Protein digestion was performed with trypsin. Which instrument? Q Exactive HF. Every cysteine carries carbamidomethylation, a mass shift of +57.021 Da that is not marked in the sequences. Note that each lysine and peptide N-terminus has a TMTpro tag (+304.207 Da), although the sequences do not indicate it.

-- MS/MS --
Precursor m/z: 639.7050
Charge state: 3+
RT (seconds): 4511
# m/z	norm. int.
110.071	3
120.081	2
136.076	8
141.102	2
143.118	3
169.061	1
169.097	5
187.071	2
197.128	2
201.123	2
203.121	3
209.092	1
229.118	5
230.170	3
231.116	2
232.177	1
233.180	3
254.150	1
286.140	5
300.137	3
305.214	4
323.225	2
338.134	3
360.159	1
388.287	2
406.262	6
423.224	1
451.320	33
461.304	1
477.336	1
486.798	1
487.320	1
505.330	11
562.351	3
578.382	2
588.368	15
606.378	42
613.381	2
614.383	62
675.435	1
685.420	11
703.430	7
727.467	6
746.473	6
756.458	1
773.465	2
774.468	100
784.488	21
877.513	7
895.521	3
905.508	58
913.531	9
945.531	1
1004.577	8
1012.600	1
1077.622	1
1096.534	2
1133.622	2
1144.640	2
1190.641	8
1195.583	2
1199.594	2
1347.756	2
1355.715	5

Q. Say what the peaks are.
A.
  774.468 b5
  614.383 y2
  905.508 b6
  606.378 b3
  451.320 y1
  784.488 y4
  588.368 b3-18
  685.420 b4-18
  505.330 b2
  913.531 y5
  136.076 imm. Y
  1004.577 b7
  1190.641 b9
  703.430 b4
  877.513 a6
  727.467 y3
  746.473 a5
  406.262 b1
  169.097 PA internal
  286.140 VEG internal
  229.118 VE internal
  305.214 whole tag
  203.121 MV-28 internal
  300.137 PAM internal
  895.521 y5-18
  231.116 MV internal
  1133.622 b8
  201.123 VT internal
  141.102 PA-28 internal
  187.071 EG internal
  578.382 a3
  1012.600 y6
  477.336 a2
  756.458 b5-18
  675.435 a4
  487.320 b2-18
  360.159 MVE internal
  169.061 EG-18 internal

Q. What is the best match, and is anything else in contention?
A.
1. TVTPAMVEGIYK [99%]

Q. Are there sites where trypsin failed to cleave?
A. No missed cleavages.

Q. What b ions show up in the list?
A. b1, b2, b3, b4, b5, b6, b7, b8 and b9.

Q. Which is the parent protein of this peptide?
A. Calmodulin regulated spectrin-associated protein family, member 3 (Camsap3, A0A8I6AHT4), residues 1224 to 1235.

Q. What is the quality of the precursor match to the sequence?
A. Calculated m/z: 639.7052; error: -0.3 ppm.